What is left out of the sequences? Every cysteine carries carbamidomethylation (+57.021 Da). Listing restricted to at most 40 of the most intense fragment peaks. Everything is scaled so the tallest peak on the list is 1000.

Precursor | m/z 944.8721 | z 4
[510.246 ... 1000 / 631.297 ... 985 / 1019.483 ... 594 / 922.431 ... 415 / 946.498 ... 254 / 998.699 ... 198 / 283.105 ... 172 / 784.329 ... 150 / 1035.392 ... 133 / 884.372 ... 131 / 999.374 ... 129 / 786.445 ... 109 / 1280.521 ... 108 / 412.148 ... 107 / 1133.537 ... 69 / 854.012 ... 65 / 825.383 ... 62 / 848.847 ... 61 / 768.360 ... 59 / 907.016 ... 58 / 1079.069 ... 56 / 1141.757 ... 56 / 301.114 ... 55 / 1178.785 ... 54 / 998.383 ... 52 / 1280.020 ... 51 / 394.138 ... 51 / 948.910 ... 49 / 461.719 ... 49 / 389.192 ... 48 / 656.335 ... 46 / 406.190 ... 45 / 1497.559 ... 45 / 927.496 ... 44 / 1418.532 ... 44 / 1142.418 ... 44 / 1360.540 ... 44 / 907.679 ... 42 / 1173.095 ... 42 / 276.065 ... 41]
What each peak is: 276.07 -> internal CD, 283.11 -> internal EGN-H2O, 301.11 -> internal EGN, 406.19 -> y3, 461.72 -> y8(2+), 510.25 -> y9(2+), 631.30 -> y5, 656.34 -> b6, 768.36 -> y6, 784.33 -> y14(2+), 825.38 -> y7, 848.85 -> y15(2+), 884.37 -> y16(2+), 922.43 -> y8, 998.38 -> y26(3+), 1019.48 -> y9, 1133.54 -> y10
Suggested sequence: IIEGNEQCDCGDENSCKAEGGCCNPPGHPQACR
Conf.: 0.90
Modifications: only the fixed ones; Elemental formula: C144H226N50O58S6; Theoretical neutral mass: 3775.4596 Da; Precursor mass error: -0.1 ppm; Share of listed intensity explained: 69%; Bond coverage: 12 of 32; Protein: ADAM10 endopeptidase (NEMVEDRAFT_v1g175837, A7SZR7); Species: Nematostella vectensis; Precursor neutral mass: 3775.459 Da

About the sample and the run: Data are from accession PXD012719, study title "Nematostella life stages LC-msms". Origin (species): Nematostella vectensis. enzyme=trypsin. MS/MS on Q Exactive, fragmentation by HCD.